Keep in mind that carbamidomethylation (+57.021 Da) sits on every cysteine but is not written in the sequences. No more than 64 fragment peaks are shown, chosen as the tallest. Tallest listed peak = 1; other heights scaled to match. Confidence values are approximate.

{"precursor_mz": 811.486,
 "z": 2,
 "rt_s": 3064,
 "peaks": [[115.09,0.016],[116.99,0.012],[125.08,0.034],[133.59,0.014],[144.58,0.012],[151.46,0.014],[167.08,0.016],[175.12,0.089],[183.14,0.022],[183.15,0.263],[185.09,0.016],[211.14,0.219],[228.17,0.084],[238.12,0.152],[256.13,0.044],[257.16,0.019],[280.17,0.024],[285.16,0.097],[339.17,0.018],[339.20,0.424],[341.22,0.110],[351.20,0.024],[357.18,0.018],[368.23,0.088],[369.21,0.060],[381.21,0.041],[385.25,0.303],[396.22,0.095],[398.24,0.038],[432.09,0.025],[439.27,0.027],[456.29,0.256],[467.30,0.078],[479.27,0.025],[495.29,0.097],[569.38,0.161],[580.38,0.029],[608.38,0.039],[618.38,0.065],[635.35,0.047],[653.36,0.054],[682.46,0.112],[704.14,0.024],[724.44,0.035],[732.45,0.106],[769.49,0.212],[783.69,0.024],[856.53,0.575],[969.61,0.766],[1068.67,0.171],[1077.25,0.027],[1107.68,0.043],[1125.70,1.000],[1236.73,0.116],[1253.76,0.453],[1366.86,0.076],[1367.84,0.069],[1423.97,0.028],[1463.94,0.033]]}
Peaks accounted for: {"internal SP-H2O": 167.08, "y1": 175.12, "internal PL-CO": 183.15, "internal SP": 185.09, "internal PL": 211.14, "b3-H2O": 238.12, "b3": 256.13, "internal QGV": 285.16, "internal PLQ": 339.20, "a4": 341.22, "b4-H2O": 351.20, "y3-NH3": 368.23, "b4": 369.21, "y3": 385.25, "internal PLQG": 396.22, "internal LQGV": 398.24, "y4-NH3": 439.27, "y4": 456.29, "internal PLQGV": 495.29, "y5": 569.38, "y12-H2O++": 618.38, "b7-H2O": 635.35, "b7": 653.36, "y6": 682.46, "y14++": 732.45, "y7": 769.49, "y8": 856.53, "y9": 969.61, "y10": 1068.67, "y11-H2O": 1107.68, "y11": 1125.70, "y12-NH3": 1236.73, "y12": 1253.76}
Rank 1: ASPLQGVLSSLLAPLR (prob. 0.99)
Modifications: none; Calculated monoisotopic mass: 1620.9563 Da; Share of listed intensity explained: 88%; Bonds covered: 13 of 15; Precursor neutral mass: 1620.957 Da

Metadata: The sample was prepared from Sus scrofa domesticus. The sample: material: decellularized heart extracellular matrix hydrogel. Protease: trypsin. Tandem mass spectra were obtained on Q Exactive HF by means of HCD fragmentation.